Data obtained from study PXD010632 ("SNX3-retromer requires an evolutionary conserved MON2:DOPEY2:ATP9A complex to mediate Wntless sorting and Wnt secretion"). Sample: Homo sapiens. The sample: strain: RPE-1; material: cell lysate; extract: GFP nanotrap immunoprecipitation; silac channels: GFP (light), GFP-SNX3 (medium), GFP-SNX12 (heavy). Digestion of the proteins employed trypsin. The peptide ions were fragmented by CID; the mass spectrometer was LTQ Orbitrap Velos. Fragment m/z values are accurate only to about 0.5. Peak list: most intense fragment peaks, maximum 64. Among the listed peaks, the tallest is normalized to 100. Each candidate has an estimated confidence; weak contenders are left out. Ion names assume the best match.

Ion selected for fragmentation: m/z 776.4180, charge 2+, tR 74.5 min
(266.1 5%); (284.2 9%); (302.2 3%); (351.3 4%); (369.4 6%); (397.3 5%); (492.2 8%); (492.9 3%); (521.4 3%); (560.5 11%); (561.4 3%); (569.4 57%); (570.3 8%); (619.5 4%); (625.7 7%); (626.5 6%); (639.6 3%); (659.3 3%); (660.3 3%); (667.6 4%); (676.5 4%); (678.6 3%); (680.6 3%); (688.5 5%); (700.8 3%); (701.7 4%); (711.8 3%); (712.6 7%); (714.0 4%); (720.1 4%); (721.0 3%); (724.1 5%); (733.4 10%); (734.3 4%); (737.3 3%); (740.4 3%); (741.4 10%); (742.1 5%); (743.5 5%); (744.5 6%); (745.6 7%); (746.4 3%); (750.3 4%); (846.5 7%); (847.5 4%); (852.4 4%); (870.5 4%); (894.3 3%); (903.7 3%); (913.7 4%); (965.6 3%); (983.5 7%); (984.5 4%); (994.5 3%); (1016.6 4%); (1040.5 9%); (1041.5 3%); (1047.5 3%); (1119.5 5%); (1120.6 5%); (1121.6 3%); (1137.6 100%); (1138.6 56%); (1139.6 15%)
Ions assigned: 369.4 y3, 619.5 y5, 733.4 y6, 846.5 y7, 983.5 y8, 492.2 y8^2, 1040.5 y9, 1137.6 y10, 302.2 b3, 351.3 y3-H2O, 965.6 y8-H2O, 1119.5 y10-H2O, 560.5 y10-H2O^2, 284.2 b3-H2O, 569.4 y10^2 or b6, 734.3 y6 isotope, 847.5 y7 isotope, 984.5 y8 isotope, 1041.5 y9 isotope, 1138.6 y10 isotope
First choice: EATIPGHLNSYTIK(+8.01)
Confidence in the match: very strong
Next best: none found
Monoisotopic mass: 1550.8184 Da | Share of listed intensity explained: 62% | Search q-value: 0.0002 | From protein: Fibronectin (FN1, P02751) | Protein positions: 656-669 | Taxon: Homo sapiens | Measured neutral mass: 1550.821 Da